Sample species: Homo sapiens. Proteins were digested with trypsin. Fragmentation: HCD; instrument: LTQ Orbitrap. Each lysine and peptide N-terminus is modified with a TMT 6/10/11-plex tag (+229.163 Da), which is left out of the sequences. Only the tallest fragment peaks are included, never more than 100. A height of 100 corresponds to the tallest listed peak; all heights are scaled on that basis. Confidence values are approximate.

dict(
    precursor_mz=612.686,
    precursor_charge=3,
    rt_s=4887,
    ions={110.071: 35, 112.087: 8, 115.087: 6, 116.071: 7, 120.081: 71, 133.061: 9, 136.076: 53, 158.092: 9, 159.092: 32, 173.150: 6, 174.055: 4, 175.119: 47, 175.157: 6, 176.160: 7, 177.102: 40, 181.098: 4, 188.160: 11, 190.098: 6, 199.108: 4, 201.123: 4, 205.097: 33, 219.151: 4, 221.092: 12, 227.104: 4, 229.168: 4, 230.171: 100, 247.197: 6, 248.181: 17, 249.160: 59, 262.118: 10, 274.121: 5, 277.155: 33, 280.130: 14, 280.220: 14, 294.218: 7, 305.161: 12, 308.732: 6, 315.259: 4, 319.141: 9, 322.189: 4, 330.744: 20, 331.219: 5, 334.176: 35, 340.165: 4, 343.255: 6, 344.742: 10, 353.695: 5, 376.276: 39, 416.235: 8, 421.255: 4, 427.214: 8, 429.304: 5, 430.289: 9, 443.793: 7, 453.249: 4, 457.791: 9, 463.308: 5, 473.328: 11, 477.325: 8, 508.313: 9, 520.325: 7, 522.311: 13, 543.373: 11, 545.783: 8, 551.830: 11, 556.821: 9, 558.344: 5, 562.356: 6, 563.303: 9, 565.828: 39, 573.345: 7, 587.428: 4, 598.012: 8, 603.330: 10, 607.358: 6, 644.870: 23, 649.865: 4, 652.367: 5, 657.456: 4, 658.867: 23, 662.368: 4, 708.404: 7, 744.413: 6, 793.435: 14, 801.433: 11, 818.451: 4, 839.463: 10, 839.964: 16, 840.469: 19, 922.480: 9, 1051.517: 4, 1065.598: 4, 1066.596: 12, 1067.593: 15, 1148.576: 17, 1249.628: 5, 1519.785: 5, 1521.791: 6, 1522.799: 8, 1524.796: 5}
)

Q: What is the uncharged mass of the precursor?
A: That works out to 1835.036 Da: (m/z − 1.00728) × 3.

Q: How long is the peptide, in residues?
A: 11 residues in total.

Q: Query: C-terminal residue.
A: Arginine, i.e. R.

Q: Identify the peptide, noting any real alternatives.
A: KTPEESWVVFR
P(correct): 99%
Lower-ranked matches: nothing close

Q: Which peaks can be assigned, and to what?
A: 112.087 is immonium R-17, 120.081 is immonium F, 158.092 is y1-17, 159.092 is immonium W, 175.119 is y1, 230.171 is whole tag, 294.218 is b1^2+, 305.161 is y2-17, 322.189 is y2, 344.742 is b2^2+, 421.255 is y3, 457.791 is b4^2+, 520.325 is y4, 522.311 is b5^2+, 556.821 is b6-18^2+, 565.828 is b6^2+, 587.428 is b1, 649.865 is b7-18^2+, 658.867 is b7^2+, 708.404 is b8^2+, 793.435 is y6, 922.480 is y7, 1051.517 is y8, 1148.576 is y9, 1249.628 is y10